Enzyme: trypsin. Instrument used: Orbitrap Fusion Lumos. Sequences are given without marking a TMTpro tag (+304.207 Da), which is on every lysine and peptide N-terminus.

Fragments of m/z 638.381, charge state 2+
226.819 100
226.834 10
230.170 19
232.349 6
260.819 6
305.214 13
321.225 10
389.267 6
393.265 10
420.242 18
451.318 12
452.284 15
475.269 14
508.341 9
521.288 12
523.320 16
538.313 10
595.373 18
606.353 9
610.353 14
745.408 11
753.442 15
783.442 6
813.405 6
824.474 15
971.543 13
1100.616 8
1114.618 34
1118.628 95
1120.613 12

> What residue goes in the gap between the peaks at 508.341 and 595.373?
Observed 87.032, residue mass 87.032, matched to serine (S).

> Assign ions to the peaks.
intact tag: 305.214
y1: 451.318
b1: 452.284
y2: 508.341
b2: 523.320
y3: 595.373
b3: 610.353
y5: 753.442
y6: 824.474

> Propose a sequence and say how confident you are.
FASASGK (0.99)